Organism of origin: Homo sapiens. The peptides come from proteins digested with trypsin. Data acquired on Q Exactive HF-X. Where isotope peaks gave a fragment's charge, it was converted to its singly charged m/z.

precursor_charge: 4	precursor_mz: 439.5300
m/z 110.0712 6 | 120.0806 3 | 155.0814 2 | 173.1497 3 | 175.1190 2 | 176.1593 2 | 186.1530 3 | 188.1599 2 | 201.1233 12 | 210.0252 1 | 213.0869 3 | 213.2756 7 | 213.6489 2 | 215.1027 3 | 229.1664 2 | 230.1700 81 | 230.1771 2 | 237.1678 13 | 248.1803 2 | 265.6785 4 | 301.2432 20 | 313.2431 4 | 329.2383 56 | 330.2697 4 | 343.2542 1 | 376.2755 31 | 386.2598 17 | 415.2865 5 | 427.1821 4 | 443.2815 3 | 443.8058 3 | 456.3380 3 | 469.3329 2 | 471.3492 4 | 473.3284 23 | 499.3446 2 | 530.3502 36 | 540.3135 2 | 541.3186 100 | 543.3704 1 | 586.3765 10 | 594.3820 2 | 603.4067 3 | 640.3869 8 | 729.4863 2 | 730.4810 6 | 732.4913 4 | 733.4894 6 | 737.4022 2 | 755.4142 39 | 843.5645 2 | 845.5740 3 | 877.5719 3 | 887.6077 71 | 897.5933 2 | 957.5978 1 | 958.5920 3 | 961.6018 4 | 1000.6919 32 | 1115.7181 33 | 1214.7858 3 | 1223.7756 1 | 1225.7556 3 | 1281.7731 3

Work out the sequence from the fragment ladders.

Neutral precursor mass: 1754.091 Da, from m/z 439.5300 at charge 4+.

y series, C-terminal end first, starting from the mass of water plus a proton (19.018):
y1 376.2755: +357.2577 = K(+229.16)
y2 473.3284: +97.0529 = P
y3 530.3502: +57.0218 = G
y4 887.6077: +357.2575 = K(+229.16)
y5 1000.6919: +113.0842 = L/I
y6 1115.7181: +115.0262 = D
y7 1214.7858: +99.0677 = V
Whole peptide (MH+) minus the last y ion: 540.31 = a gap that this step does not resolve

b ladder, starting at 1.007 for a proton, read from the N-terminus:
b1 329.2383: +328.2310 = V with the terminal +229.16
b3 541.3186: +212.0803 = perhaps D + P (order unknown)
b4 640.3869: +99.0683 = V
b5 755.4142: +115.0273 = D
b7 1225.7556: +470.3414 = perhaps K(+229.16) + L/I (order unknown)
From the last b ion to the whole peptide (MH+ - H2O): 511.33 = a gap that this step does not resolve

What the steps support is [TMT6plex]-V{212.0803}VDLK[TMT6plex]GPK[TMT6plex]; they leave the rest open. L is written for L/I.

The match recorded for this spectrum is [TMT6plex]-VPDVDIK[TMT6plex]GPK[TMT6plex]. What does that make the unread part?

PD weighs 212.080, for the gap of 212.0803.
Its calculated mass is 1754.091 Da, and the precursor gives 1754.091.

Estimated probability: 0.99
Matched peaks: 155.0814 [internal GP], 213.0869 [internal PD], 215.1027 [internal DV], 230.1700 [whole tag], 237.1678 [y2++], 265.6785 [y3++], 301.2432 [a1], 329.2383 [b1], 376.2755 [y1], 415.2865 [internal K[TMT6plex]G], 427.1821 [internal PDVD], 471.3492 [internal IK[TMT6plex]], 473.3284 [y2], 530.3502 [y3], 541.3186 [b3], 586.3765 [internal DIK[TMT6plex]], 640.3869 [b4], 737.4022 [b5-H2O], 755.4142 [b5], 887.6077 [y4], 1000.6919 [y5], 1115.7181 [y6], 1214.7858 [y7], 1225.7556 [b7]